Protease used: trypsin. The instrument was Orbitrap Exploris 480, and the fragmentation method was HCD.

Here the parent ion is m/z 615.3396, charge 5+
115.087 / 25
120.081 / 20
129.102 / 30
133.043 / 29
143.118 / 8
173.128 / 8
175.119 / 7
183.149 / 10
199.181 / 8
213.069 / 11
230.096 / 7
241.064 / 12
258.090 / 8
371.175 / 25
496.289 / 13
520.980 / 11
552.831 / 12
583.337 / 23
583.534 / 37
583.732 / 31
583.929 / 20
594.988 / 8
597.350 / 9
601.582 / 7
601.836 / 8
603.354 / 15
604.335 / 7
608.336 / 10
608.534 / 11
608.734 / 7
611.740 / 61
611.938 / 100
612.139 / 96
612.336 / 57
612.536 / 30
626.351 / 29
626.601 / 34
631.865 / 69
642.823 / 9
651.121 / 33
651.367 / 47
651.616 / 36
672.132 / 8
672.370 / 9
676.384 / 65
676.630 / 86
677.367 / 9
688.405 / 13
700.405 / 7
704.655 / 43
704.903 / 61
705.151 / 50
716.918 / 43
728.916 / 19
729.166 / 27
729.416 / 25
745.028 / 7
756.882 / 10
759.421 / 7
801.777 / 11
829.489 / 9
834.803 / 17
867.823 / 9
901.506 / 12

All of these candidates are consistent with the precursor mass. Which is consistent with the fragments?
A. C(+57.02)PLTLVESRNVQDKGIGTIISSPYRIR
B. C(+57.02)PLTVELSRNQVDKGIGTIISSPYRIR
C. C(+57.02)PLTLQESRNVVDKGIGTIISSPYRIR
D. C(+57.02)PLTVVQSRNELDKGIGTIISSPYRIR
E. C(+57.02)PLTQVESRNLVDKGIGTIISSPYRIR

Select D (C(+57.02)PLTVVQSRNELDKGIGTIISSPYRIR). The number of matched b and y ions is 13 for A, 14 for B, 13 for C, 16 for D and 13 for E.

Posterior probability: 0.99
Fragment annotation:
175.119: y1
496.289: y8++
552.831: y9++
603.354: y10++
631.865: y11++
688.405: y12++
716.918: y13++
520.980: y14+++
801.777: y21+++
834.803: y22+++
867.823: y23+++
901.506: y24+++
583.337: y26^5
258.090: b2
371.175: b3
642.823: b11++
756.882: b13++
133.043: a1
230.096: a2
611.740: prec-H2O^5
611.938: prec-NH3^5
583.534: y26^5 isotope
583.732: y26^5 2nd isotope
583.929: y26^5 3rd isotope
612.139: prec-NH3^5 isotope
612.336: prec-NH3^5 2nd isotope
612.536: prec-NH3^5 3rd isotope